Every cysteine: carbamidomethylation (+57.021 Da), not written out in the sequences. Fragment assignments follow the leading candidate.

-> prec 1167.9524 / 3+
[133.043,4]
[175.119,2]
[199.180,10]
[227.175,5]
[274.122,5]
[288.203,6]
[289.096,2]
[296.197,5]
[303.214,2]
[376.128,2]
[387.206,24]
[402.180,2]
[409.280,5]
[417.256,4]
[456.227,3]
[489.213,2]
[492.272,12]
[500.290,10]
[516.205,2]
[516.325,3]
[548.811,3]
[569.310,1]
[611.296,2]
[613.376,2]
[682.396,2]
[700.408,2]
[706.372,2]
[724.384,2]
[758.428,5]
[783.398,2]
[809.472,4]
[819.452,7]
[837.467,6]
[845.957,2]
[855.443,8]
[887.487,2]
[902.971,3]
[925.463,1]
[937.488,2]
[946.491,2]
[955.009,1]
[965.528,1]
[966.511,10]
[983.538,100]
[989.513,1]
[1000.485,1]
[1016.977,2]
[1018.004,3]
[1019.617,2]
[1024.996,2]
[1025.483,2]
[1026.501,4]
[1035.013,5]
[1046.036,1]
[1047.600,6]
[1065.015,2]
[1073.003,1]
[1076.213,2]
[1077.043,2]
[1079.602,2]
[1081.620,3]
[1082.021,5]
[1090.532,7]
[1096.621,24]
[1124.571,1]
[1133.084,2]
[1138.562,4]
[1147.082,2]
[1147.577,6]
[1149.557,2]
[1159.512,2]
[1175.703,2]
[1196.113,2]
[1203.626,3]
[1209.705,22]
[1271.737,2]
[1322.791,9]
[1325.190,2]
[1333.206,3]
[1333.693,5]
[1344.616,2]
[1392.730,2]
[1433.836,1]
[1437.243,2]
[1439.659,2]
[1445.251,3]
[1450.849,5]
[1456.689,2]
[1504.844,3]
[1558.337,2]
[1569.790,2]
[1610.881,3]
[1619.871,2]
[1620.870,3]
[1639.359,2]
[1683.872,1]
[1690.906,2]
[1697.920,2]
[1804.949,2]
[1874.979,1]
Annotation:
| m/z | ion |
|---|---|
| 303.214 | y2 +RK |
| 417.256 | y3 +N |
| 516.325 | y4 +V |
| 758.428 | y6 +NQ |
| 983.538 | y8 +PQ |
| 492.272 | y8++ |
| 1096.621 | y9 +I |
| 548.811 | y9++ |
| 1209.705 | y10 +I |
| 1322.791 | y11 +I |
| 1450.849 | y12 +Q |
| 1610.881 | y13 +C |
| 1697.920 | y14 +S |
| 1333.206 | y23++ |
| 1445.251 | y25++ +SH |
| 1558.337 | y27++ +IL |
| 227.175 | b2 +II |
| 387.206 | b3 +C |
| 500.290 | b4 +I |
| 613.376 | b5 +L |
| 700.408 | b6 +S |
| 837.467 | b7 +H |
| 1047.600 | b9 +PI |
| 1175.703 | b10 +K |
| 1504.844 | b13 +NTN |
| 1619.871 | b14 +D |
| 1690.906 | b15 +A |
| 845.957 | b15++ |
| 1804.949 | b16 +N |
| 902.971 | b16++ |
| 946.491 | b17++ +S |
| 1026.501 | b18++ +C |
| 1090.532 | b19++ +Q |
| 1147.082 | b20++ +I |
| 1203.626 | b21++ +I |
| 966.511 | y8-NH3 |
| 1079.602 | y9-NH3 |
| 1433.836 | y12-NH3 |
| 1392.730 | y24-H2O++ |
| 682.396 | b6-H2O |
| 819.452 | b7-H2O |
| 1271.737 | b11-H2O |
| 937.488 | b17-H2O++ |
| 1018.004 | b18-NH3++ |
| 1082.021 | b19-NH3++ |
| 1138.562 | b20-NH3++ |
| 199.180 | a2 |
| 809.472 | a7 |
| 274.122 | int. IC |
| 289.096 | int. CQ |
| 376.128 | int. SCQ |
| 402.180 | int. CQI |
| 489.213 | int. SCQI |
| 133.043 | imm. C(cam) |
| 1147.577 | b20++ isotope |
| 1620.870 | b14 isotope |
Proposed peptide: IICILSHPIKNTNDANSCQIIIPQNQVNRK
Reliability: almost certain
Molecular formula: C149H253N47O46S2
Explained intensity: 78%
Backbone bonds with an ion: 22 of 29
Protein: Rab GDP dissociation inhibitor alpha (GDI1, P31150)
Location: 300-329
Protein's organism: Homo sapiens
Measured neutral mass: 3500.835 Da
Order taken from the database: P8-I9, N11-N13, P23-Q24, N25-Q26, R29-K30

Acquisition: Biological source: Homo sapiens. Protein digestion was performed with trypsin. How were the ions fragmented? By HCD.